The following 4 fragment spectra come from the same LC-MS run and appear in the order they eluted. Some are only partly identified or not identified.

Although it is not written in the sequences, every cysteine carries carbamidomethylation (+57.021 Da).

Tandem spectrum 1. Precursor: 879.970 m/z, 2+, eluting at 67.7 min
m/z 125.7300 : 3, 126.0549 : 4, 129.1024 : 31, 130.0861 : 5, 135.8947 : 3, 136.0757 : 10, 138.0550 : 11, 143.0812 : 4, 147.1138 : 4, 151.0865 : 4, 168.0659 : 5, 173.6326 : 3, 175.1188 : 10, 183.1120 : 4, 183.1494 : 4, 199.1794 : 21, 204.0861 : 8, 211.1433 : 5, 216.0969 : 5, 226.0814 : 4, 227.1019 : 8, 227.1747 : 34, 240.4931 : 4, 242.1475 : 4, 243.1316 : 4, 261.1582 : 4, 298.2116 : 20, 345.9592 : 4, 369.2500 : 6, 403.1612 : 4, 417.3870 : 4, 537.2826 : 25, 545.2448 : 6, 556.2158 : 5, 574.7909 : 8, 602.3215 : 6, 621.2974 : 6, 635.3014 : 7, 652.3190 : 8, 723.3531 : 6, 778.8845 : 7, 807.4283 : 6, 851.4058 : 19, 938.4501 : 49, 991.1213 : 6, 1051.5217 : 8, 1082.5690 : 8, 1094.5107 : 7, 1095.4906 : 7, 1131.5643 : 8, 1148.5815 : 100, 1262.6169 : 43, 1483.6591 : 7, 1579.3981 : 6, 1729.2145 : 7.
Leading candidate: LLAAQNPLSQADRPHQ
Confidence: very strong
Chemical formula: C75H123N25O24
Order taken from the database: R13-Q16
Annotation:
  1148.58 y10
  938.45 y8
  1262.62 y11
  227.17 b2
  537.28 y4
  199.18 a2
  298.21 b3
  851.41 y7
  574.79 y10^2+
  652.32 y5
  1131.56 y10-NH3
  1051.52 y9
  635.30 y5-NH3
  723.35 y6
  369.25 b4
  216.10 int SQ
  211.14 int PL
  143.08 int AA
  183.15 int PL-CO

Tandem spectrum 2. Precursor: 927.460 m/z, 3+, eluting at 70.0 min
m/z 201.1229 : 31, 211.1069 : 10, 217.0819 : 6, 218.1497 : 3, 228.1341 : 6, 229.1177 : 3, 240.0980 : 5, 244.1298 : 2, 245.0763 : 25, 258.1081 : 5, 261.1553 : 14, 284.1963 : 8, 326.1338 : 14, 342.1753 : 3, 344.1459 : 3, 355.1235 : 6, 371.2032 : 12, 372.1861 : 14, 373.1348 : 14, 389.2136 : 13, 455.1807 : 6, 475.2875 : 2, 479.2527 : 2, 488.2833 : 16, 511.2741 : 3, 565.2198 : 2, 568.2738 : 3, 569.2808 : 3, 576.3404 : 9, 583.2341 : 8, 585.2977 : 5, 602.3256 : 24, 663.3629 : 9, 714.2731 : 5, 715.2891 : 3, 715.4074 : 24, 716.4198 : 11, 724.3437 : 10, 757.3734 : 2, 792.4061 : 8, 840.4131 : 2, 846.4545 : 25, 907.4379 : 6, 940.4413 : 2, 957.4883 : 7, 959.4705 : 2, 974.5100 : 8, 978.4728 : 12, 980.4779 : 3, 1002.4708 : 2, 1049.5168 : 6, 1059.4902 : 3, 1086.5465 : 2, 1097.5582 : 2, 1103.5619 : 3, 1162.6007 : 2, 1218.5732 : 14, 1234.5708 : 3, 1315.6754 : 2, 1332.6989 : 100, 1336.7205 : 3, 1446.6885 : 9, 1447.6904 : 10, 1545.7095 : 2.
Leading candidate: VAAVFRGRMSMKEVDEQMLNVQNK
Confidence: strong
Chemical formula: C117H198N36O36S3
Order taken from the database: V1-F5, R6-K12, E13-V14, N20-V21, N23-K24
Annotation:
  846.45 y7
  602.33 y5
  715.41 y6
  488.28 b5
  326.13 int EVD-H2O
  372.19 y3-NH3
  261.16 y2
  1218.57 y10
  373.13 int DEQ
  389.21 y3
  371.20 y3-H2O
  1447.69 y12 iso1
  1446.69 y12
  974.51 y8
  957.49 y8-NH3
  355.12 int DEQ-H2O
  585.30 y5-NH3
  1103.56 y9
  342.18 int NVQ
  344.15 int EVD
  959.47 b17-NH3^2+
  244.13 y2-NH3

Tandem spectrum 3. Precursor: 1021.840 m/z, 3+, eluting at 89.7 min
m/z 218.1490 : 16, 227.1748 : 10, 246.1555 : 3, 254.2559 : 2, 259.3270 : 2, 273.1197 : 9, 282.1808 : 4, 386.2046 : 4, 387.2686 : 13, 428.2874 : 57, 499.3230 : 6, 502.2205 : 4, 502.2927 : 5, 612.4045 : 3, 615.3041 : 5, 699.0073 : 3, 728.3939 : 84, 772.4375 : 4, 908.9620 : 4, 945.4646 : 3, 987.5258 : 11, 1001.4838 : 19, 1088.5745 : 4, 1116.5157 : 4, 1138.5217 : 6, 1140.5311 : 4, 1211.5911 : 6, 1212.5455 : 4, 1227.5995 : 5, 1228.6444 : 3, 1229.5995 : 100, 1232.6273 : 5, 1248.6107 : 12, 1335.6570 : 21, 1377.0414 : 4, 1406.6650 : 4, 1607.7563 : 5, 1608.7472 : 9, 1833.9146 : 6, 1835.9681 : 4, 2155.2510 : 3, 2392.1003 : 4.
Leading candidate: NHEKYDNSLKIISNASCTTNCLAPLAK at M+1
Confidence: strong
Chemical formula: C129H212N38O44S2
Order taken from the database: N1-K10, S13-N14, T19-N20, P24-L25, A26-K27
Annotation:
  1229.60 b10
  728.39 b12^2+
  428.29 y4
  1335.66 y12
  218.15 y2
  1248.61 y11
  987.53 y9
  227.17 int II
  1608.75 y15 iso1
  273.12 int SNA
  1833.91 y17
  499.32 y5
  1211.59 b10-H2O
  1607.76 y15
  615.30 b10^2+
  1088.57 y10
  282.18 int LAP
  1406.67 y13
  1212.55 b10-NH3
  772.44 y7
  386.20 int ISNA
  908.96 y17-NH3^2+
  612.40 y6

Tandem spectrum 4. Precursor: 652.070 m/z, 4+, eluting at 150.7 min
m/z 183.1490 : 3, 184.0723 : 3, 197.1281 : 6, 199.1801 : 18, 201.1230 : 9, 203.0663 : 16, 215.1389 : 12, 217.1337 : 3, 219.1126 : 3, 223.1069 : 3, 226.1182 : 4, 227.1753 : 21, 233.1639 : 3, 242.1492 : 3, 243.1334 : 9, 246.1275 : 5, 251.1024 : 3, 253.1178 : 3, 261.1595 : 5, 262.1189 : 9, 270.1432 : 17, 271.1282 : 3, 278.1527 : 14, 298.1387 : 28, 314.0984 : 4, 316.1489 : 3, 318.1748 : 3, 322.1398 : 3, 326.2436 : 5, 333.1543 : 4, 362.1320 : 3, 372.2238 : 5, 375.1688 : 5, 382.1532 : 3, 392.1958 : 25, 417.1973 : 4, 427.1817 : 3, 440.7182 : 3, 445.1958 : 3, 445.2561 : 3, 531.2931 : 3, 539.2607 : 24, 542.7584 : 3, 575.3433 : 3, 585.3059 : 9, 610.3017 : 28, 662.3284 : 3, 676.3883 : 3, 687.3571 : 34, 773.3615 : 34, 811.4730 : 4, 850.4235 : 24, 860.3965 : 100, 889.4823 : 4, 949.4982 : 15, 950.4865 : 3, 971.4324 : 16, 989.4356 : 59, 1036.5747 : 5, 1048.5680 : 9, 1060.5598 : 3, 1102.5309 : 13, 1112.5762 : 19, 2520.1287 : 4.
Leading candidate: DEKQRDKVSSKN(deam)SLESYAFNMK
Confidence: weak
Other candidates: DEKQ(deam)RDKVSSKNSLESYAFNMK, very weak; DEKQRDKVSSKNSLESYAFNMK at M+1, very weak
Annotation, taking the likeliest candidate:
  860.40 y7
  989.44 y8
  773.36 y6
  610.30 y5
  298.14 int N(deam)SL-H2O
  392.20 y3
  539.26 y4
  203.07 int N(deam)S
  971.43 y8-H2O
  278.15 y2
  1102.53 y9
  215.14 int LE-CO
  243.13 int LE
  262.12 int FN
  201.12 int SL
  375.17 y3-NH3
  417.20 int SLES
  333.15 int AFN
  322.14 int SYA
  251.10 int SY
  445.20 int N(deam)SLE
  316.15 int N(deam)SL
  542.76 y9-H2O^2+
  223.11 int SY-CO
  219.11 int AF

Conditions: The sample was taken from Homo sapiens. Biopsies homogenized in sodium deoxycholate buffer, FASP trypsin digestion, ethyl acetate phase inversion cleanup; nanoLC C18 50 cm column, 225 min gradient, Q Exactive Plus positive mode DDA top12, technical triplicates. Sample details: material: colon mucosa biopsy (sigmoid); clinical group: ulcerative colitis (non-inflamed tissue); method: nanoLC C18, Q Exactive Plus, positive DDA, label-free. Fragmentation: HCD.